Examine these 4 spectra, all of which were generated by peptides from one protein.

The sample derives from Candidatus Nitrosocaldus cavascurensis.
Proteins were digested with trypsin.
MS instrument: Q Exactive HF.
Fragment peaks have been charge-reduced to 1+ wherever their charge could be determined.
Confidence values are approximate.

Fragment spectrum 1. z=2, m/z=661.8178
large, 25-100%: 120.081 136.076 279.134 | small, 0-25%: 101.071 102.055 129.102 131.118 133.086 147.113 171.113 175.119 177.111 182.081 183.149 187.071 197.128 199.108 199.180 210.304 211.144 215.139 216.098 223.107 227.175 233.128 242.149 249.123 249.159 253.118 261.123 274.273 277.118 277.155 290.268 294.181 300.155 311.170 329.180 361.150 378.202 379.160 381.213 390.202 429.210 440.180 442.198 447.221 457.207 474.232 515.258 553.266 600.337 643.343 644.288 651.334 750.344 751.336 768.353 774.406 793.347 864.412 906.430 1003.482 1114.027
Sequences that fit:
1. FEIYNTIYPY, probability 99%
Fragment ions: 102.06 = immonium E; 120.08 = immonium F; 136.08 = immonium Y; 182.08 = y1; 197.13 = int(TI-18); 215.14 = int(TI); 216.10 = int(NT); 249.12 = a2; 249.16 = int(IY-28); 261.12 = y2-18; 277.12 = b2; 277.16 = int(IY); 279.13 = y2; 311.17 = int(NTI-18); 329.18 = int(NTI); 361.15 = int(YNT-18); 378.20 = int(TIY); 379.16 = int(YNT); 390.20 = b3; 442.20 = y3; 553.27 = b4; 750.34 = b6-18; 751.34 = b6-17; 768.35 = b6; 864.41 = b7-17

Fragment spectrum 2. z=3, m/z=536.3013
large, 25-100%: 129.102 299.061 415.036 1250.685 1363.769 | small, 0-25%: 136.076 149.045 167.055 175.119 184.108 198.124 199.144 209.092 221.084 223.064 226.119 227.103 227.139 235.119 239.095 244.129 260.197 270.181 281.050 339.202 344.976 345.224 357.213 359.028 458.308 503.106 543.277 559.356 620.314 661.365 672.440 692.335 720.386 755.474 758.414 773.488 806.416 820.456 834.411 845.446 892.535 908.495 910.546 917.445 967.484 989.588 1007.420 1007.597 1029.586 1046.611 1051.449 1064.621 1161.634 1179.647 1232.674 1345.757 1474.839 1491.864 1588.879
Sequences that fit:
1. SRLADGPHTITIAVR, probability 90%
Fragment ions: 175.12 = y1; 235.12 = int(PH); 345.22 = y3; 458.31 = y4; 559.36 = y5; 672.44 = y6; 755.47 = y7-18; 773.49 = y7; 892.54 = y8-18; 910.55 = y8; 989.59 = y9-18; 1007.60 = y9; 1046.61 = y10-18; 1064.62 = y10; 1161.63 = y11-18; 1179.65 = y11; 1232.67 = y12-18; 1250.69 = y12; 1345.76 = y13-18; 1363.77 = y13

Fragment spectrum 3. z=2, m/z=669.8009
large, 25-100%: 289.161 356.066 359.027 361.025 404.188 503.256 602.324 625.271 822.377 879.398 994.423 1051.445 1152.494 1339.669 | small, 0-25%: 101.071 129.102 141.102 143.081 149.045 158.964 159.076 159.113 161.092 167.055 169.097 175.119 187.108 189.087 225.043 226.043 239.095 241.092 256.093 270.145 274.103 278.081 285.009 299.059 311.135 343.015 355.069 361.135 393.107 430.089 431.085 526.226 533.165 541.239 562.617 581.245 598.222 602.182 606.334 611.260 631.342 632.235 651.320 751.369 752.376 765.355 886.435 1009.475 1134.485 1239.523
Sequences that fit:
1. VSTGDGGM[Dioxidation]VVDGGR, probability 90%
Fragment ions: 159.08 = int(TG); 159.11 = a2; 161.09 = int(ST-28); 169.10 = b2-18; 175.12 = y1; 187.11 = b2; 189.09 = int(ST); 256.09 = int(TGD-18); 270.15 = b3-18; 274.10 = int(TGD); 278.08 = int(GGM[Dioxidation]); 289.16 = y3; 361.14 = int(STGD); 393.11 = int(DGGM[Dioxidation]); 404.19 = y4; 503.26 = y5; 526.23 = y11(2+); 602.32 = y6; 611.26 = y13-18(2+); 765.36 = y7; 822.38 = y8; 879.40 = y9; 994.42 = y10; 1051.45 = y11; 1134.49 = y12-18; 1152.49 = y12; 1239.52 = y13

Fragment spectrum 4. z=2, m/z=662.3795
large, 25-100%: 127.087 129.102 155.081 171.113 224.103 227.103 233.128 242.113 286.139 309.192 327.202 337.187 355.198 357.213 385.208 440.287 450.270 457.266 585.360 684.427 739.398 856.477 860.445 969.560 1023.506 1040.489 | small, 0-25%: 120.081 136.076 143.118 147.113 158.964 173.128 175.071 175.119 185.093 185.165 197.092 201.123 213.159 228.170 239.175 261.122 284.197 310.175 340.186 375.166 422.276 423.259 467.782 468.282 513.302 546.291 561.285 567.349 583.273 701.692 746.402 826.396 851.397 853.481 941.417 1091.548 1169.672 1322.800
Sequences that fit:
1. GPSIIGDVKPELV, probability 99%
Fragment ions: 127.09 = a2; 143.12 = int(IG-28); 155.08 = b2; 171.11 = int(IG); 173.13 = int(SI-28); 185.09 = int(PS); 201.12 = int(SI); 213.16 = y2-18; 224.10 = b3-18; 227.10 = int(PE); 228.17 = int(VK); 242.11 = b3; 284.20 = int(IIG); 286.14 = int(IGD); 327.20 = a4; 337.19 = b4-18; 340.19 = int(PEL); 355.20 = b4; 385.21 = int(IGDV); 440.29 = a5; 450.27 = b5-18; 457.27 = y4; 468.28 = b5; 567.35 = y5-18; 585.36 = y5; 684.43 = y6; 739.40 = b8; 856.48 = y8; 969.56 = y9; 1169.67 = y11

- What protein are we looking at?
  Putative subtilase family protein (NCAV_0189, A0A2K5AP55).